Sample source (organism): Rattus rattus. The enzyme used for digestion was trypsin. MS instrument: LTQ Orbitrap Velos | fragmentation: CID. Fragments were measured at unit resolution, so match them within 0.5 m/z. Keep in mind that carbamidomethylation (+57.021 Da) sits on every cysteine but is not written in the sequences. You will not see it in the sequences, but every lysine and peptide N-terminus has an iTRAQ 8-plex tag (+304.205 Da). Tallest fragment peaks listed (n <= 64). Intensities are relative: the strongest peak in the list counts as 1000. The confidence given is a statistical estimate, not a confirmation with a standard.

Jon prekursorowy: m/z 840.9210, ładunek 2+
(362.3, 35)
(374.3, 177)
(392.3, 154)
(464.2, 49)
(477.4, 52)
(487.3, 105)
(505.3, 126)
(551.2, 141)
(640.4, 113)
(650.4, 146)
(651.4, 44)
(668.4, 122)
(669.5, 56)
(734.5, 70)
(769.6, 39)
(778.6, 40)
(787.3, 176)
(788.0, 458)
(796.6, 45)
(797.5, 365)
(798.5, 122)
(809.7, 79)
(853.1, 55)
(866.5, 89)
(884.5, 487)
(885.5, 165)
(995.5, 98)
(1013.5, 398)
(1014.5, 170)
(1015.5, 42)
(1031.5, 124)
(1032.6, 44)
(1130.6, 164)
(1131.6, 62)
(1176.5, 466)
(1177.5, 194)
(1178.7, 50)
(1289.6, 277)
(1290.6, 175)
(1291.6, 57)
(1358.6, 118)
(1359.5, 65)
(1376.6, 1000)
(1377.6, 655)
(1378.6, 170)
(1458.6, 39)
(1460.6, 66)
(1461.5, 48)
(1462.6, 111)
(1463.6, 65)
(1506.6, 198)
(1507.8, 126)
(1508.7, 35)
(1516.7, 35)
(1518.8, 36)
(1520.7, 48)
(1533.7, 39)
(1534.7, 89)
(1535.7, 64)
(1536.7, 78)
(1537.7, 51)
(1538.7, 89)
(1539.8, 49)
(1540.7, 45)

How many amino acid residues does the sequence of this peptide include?
A total of 12 residues.

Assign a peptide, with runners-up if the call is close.
SLYESFVSSSDR
Estimated confidence: 0.99

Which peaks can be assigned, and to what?
392.3: b1 | 464.2: y4 | 477.4: a2 | 487.3: b2-H2O | 505.3: b2 | 551.2: y5 | 640.4: a3 | 650.4: b3-H2O or y6 | 668.4: b3 | 669.5: b3 isotope | 797.5: b4 or y7 | 866.5: b5-H2O | 884.5: y8 or b5 | 995.5: y9-H2O | 1013.5: y9 | 1014.5: y9 isotope | 1031.5: b6 | 1032.6: b6 isotope | 1130.6: b7 | 1131.6: b7 isotope | 1176.5: y10 | 1177.5: y10 isotope | 1289.6: y11 | 1290.6: y11 isotope | 1506.6: b11 | 1507.8: b11 isotope

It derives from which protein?
Negative elongation factor E (Nelfe, A0A8J8XR86, Rattus norvegicus), residues 149 to 160 (shared; other genes: 1).

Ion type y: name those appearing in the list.
y4, y5, y9, y10 and y11.

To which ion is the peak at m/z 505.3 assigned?
Peak at m/z 505.3, assigned b2: the first 2 residues (SL), charge 1+.